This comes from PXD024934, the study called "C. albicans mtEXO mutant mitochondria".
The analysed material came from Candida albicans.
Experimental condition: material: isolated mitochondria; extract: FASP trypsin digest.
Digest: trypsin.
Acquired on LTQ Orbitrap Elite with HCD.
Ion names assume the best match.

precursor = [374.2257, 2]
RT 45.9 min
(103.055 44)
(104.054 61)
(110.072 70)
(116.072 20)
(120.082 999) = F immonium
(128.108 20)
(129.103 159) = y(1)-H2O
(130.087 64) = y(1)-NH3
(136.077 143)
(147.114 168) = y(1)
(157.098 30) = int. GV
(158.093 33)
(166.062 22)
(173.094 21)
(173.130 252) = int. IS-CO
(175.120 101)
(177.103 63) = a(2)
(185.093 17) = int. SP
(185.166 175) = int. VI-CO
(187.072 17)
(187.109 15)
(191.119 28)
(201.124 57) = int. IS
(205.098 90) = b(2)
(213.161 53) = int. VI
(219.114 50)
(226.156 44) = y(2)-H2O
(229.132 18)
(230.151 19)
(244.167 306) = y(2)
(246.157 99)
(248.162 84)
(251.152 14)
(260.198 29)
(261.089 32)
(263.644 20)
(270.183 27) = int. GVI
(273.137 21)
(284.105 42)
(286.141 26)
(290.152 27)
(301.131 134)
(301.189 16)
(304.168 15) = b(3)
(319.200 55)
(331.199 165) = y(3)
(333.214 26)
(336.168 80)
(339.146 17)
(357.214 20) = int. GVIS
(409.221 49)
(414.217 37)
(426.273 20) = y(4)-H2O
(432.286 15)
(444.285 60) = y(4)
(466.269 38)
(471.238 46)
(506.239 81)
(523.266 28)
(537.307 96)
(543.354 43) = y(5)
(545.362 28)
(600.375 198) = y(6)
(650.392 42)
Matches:
#1 FGVISPK (confidence 0.99)
Modifications: none
Molecular formula: C36H58N8O9
Precursor error: +5.6 ppm
Source protein: Acyl-coenzyme A oxidase (PXP2, Q5AJD6)
Protein positions: 620-626
Residues the ladder does not order: none